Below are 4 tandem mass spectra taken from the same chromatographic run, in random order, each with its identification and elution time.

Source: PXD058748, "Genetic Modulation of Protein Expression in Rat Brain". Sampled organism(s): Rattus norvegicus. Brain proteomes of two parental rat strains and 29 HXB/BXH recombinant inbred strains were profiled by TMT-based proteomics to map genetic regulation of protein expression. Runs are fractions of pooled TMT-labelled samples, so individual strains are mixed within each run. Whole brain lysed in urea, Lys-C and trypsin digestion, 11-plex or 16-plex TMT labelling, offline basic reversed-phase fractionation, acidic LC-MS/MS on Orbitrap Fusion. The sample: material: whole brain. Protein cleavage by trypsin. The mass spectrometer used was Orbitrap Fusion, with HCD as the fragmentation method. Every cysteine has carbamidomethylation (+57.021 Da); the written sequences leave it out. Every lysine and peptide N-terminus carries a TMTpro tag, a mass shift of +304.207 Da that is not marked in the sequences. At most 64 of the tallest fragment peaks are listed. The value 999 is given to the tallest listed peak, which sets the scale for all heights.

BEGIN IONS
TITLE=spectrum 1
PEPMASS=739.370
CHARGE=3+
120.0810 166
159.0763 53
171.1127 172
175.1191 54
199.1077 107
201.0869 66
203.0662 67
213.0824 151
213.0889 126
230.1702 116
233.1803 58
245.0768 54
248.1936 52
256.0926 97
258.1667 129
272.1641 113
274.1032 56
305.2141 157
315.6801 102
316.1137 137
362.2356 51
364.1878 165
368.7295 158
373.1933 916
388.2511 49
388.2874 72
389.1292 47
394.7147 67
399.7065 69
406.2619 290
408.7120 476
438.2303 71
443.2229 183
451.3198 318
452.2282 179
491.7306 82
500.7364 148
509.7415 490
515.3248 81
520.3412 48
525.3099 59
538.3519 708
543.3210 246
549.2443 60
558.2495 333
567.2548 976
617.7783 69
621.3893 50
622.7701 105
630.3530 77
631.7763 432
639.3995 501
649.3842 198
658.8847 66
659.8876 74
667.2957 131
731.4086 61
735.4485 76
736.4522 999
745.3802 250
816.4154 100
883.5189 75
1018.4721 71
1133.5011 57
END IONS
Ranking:
1) THSDASDDEAFPTSK (very high)
What each peak is: F immonium = 120.0810, int. AS = 159.0763, int. PT-CO = 171.1127, int. PT = 199.1077, int. EA = 201.0869, int. SD = 203.0662, int. DE = 245.0768, int. SDA-H2O = 256.0926, b2(2+) = 272.1641, int. SDA = 274.1032, cleaved tag = 305.2141, b3(2+) = 315.6801, int. DEA = 316.1137, b4-H2O(2+) = 364.1878, y4(2+) = 368.7295, b4(2+) = 373.1933, int. DASD = 389.1292, b5-H2O(2+) = 399.7065, b1 = 406.2619, b5(2+) = 408.7120, b6-H2O(2+) = 443.2229, y1 = 451.3198, b6(2+) = 452.2282, b7-H2O(2+) = 500.7364, b7(2+) = 509.7415, a2 = 515.3248, y2-H2O = 520.3412, b2-H2O = 525.3099, y2 = 538.3519, b2 = 543.3210, b8-H2O(2+) = 558.2495, b8(2+) = 567.2548, y3-H2O = 621.3893, b9-H2O(2+) = 622.7701, b3 = 630.3530, b9(2+) = 631.7763, y3 = 639.3995, b10(2+) = 667.2957, y4 = 736.4522, b4 = 745.3802, b5 = 816.4154, y5 = 883.5189, b7 = 1018.4721, b8 = 1133.5011
Elution time: 24.4 minutes

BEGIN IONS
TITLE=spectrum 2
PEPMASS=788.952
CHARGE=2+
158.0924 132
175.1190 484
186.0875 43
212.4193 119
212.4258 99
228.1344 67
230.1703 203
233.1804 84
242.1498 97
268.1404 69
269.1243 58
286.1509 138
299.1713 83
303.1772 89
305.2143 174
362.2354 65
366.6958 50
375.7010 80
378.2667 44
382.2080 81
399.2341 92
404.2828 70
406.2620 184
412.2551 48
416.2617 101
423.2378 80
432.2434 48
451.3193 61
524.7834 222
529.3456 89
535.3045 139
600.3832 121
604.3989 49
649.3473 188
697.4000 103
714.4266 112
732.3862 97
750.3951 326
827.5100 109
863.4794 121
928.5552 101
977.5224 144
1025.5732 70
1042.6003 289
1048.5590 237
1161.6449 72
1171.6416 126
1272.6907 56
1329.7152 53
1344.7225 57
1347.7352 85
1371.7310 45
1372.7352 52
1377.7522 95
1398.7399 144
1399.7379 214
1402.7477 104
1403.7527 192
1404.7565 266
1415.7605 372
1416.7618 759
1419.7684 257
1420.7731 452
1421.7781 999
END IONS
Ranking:
1) TENTLNALLQR (very high)
What each peak is: y1-NH3 = 158.0924, y1 = 175.1190, y2-NH3 = 286.1509, int. LNA = 299.1713, y2 = 303.1772, cleaved tag = 305.2143, a1 = 378.2667, y3-NH3 = 399.2341, b1 = 406.2620, int. LNAL = 412.2551, y3 = 416.2617, y4 = 529.3456, b2 = 535.3045, y5 = 600.3832, b3 = 649.3473, y6-NH3 = 697.4000, y6 = 714.4266, b4-H2O = 732.3862, b4 = 750.3951, y7 = 827.5100, b5 = 863.4794, y8 = 928.5552, b6 = 977.5224, y9-NH3 = 1025.5732, y9 = 1042.6003, b7 = 1048.5590, b8 = 1161.6449, y10 = 1171.6416
Elution time: 57.2 minutes

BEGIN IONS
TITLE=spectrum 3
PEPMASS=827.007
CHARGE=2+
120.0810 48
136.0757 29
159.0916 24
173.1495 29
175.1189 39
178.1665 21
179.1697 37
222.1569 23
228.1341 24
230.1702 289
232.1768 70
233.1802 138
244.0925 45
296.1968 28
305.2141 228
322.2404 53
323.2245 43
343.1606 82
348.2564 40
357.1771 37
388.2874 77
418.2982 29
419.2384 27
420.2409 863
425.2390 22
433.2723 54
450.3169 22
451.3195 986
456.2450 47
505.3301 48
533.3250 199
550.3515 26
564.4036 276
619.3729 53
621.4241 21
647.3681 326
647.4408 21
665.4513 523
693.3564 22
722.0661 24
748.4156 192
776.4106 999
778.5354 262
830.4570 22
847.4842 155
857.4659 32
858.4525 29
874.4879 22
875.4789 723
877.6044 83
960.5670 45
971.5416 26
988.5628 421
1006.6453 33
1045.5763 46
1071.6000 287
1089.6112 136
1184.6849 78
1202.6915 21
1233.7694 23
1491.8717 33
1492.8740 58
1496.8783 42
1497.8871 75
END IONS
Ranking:
1) DLNEVITIK (very high)
What each peak is: int. LN = 228.1341, int. NE = 244.0925, cleaved tag = 305.2141, int. NEV = 343.1606, int. LNE = 357.1771, b1 = 420.2409, y1 = 451.3195, int. LNEV = 456.2450, a2 = 505.3301, b2 = 533.3250, y2 = 564.4036, a3 = 619.3729, b3 = 647.3681, y3-H2O = 647.4408, y3 = 665.4513, a4 = 748.4156, b4 = 776.4106, y4 = 778.5354, a5 = 847.4842, b5-H2O = 857.4659, b5-NH3 = 858.4525, b5 = 875.4789, y5 = 877.6044, a6 = 960.5670, b6-NH3 = 971.5416, b6 = 988.5628, y6 = 1006.6453, b7-H2O = 1071.6000, b7 = 1089.6112, b8-H2O = 1184.6849, b8 = 1202.6915, y8 = 1233.7694
Elution time: 65.0 minutes

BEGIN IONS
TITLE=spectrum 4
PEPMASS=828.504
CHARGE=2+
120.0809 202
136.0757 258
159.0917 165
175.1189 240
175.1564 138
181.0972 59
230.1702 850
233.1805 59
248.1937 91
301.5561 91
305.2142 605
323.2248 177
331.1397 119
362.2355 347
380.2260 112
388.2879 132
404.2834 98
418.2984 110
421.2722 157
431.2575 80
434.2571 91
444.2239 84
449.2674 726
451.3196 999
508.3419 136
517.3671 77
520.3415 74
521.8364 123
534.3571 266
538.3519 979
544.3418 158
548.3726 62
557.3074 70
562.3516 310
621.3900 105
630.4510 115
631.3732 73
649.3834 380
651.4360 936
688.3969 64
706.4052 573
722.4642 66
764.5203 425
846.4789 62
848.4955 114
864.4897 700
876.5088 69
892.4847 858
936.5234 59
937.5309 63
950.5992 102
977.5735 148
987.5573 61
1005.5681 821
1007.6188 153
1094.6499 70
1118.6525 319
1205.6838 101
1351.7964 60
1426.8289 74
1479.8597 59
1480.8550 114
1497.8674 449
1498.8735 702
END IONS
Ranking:
1) GSLSGWILSK (very high)
What each peak is: W immonium = 159.0917, cleaved tag = 305.2142, int. SGW = 331.1397, b1 = 362.2355, a2 = 421.2722, b2-H2O = 431.2575, int. LSGW = 444.2239, b2 = 449.2674, y1 = 451.3196, y2-H2O = 520.3415, a3 = 534.3571, y2 = 538.3519, b3-H2O = 544.3418, b3 = 562.3516, a4 = 621.3900, b4-H2O = 631.3732, b4 = 649.3834, y3 = 651.4360, b5-H2O = 688.3969, b5 = 706.4052, y4 = 764.5203, a6 = 864.4897, b6 = 892.4847, y5 = 950.5992, a7 = 977.5735, b7-H2O = 987.5573, b7 = 1005.5681, y6 = 1007.6188, y7 = 1094.6499, b8 = 1118.6525, b9 = 1205.6838
Elution time: 70.3 minutes